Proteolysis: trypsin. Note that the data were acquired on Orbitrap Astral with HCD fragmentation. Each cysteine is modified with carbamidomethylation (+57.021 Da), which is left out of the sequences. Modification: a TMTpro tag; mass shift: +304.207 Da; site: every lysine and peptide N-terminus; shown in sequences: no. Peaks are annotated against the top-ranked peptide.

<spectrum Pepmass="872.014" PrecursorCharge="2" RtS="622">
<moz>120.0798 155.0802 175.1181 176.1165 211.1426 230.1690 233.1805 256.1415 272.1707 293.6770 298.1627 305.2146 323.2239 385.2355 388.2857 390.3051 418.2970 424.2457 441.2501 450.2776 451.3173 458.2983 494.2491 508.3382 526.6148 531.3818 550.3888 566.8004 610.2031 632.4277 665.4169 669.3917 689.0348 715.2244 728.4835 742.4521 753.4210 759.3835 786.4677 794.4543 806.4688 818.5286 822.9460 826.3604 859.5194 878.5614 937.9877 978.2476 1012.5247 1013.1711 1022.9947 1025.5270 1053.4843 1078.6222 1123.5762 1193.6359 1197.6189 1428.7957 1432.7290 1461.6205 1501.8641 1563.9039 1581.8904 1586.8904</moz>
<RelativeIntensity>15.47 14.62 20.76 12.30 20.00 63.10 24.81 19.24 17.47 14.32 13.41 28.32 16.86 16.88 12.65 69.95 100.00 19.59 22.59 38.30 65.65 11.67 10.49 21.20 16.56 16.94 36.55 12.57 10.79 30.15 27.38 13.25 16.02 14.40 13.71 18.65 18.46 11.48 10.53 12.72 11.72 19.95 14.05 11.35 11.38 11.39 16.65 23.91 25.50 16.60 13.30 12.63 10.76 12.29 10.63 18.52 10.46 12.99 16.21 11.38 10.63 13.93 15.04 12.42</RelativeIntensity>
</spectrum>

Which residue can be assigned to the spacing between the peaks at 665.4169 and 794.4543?
Measured gap 129.0374 versus residue mass 129.0426: a match to glutamate (E).

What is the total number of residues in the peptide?
10 residues long.

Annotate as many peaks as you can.
451.32 y1+ +K | 550.39 y2+ +V | 665.42 y3+ +D | 794.45 y4+ +E | 1012.52 y6+ +SM | 418.30 b1+ +I | 531.38 b2+ +I | 632.43 b3+ +T | 818.53 b5+ +VS | 1078.62 b7+ +ME | 1193.64 b8+ +D | 390.31 a1+ | 305.21 intact tag

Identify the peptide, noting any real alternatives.
IITVSMEDVK
Confidence: secure
Other candidates: -

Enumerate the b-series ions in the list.
b1, b2, b3, b5, b7 and b8.

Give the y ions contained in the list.
y1, y2, y3, y4 and y6.